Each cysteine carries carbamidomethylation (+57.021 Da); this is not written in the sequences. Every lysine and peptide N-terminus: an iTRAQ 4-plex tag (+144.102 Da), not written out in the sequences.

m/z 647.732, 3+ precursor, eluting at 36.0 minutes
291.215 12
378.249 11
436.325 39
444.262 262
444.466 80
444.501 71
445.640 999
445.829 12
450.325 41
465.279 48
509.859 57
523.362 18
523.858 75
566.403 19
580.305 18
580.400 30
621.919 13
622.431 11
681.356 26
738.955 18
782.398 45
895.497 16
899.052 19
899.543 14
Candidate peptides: {"KKPLFITTDSSK": "99%"}
PTMs: only the fixed ones | Elemental formula: C78[13C]12H153N19[15N]4O23 | Matched intensity: 18% | Protein: Lysine-specific demethylase 3B (KDM3B, Q7LBC6)
What each peak is: 523.858: b5 2+, 465.279: y3, 782.398: y6, 450.325: b4 2+, 580.400: b6 2+, 681.356: y5, 738.955: b9 2+, 580.305: y4, 895.497: y7, 621.919: b7-H2O 2+, 291.215: y1, 378.249: y2

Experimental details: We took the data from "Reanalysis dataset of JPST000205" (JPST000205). Sample source (organism): Homo sapiens. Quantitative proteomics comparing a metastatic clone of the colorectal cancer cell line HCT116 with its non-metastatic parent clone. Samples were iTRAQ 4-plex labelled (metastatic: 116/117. Recorded for this sample: strain: HCT116; material: cells; health: colorectal cancer; itraq mix: metastatic clone (116, 117) vs non-metastatic parent clone (114, 115). enzyme=trypsin. Instrument | LTQ Orbitrap Velos.